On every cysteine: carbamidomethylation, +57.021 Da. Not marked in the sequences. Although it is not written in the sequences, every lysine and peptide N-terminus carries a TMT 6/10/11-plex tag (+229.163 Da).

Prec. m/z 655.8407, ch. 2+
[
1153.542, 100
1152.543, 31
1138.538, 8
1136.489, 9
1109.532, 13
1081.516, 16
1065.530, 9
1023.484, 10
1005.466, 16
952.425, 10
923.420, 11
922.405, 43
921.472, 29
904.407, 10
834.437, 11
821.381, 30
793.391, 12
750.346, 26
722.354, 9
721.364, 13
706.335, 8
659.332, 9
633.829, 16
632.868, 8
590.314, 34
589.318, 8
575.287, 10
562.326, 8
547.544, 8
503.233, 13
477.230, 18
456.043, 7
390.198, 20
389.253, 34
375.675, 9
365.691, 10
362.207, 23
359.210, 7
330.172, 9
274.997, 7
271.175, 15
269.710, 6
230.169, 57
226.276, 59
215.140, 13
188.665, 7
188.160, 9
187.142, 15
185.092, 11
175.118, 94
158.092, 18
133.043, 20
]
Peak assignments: imm. C(cam) (133.043); y1-NH3+ (158.092); y1+ (175.118); int TL-CO (187.142); int TL (215.140); whole tag (230.169); y2-NH3+ (271.175); a1+ (362.207); y3+ (389.253); b1+ (390.198); b2+ (477.230); a3+ (562.326); b3+ (590.314); y6+ (721.364); a4+ (722.354); b4+ (750.346); a5+ (793.391); b5+ (821.381); y7+ (834.437); b6-H2O+ (904.407); y8+ (921.472); b7-H2O+ (1005.466); b7+ (1023.484)
Possible sequences:
* CSICATTLR | 0.99
Formula: C50[13C]4H96N15[15N]O17S2
Theoretical neutral mass: 1309.6685 Da
Matched intensity: 53%
Source protein: [F-actin]-monooxygenase MICAL2 (MICAL2, O94851)
Organism: Homo sapiens
Neutral mass: 1309.667 Da

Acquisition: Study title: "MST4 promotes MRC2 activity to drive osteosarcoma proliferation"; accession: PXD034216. Taxon: Homo sapiens. Sample conditions: strain: SaOS-2; material: osteosarcoma cells; tmt mix: MST4 overexpression and empty vector control, three replicates each. Protein digestion was performed with trypsin. Setup: Orbitrap Fusion, HCD.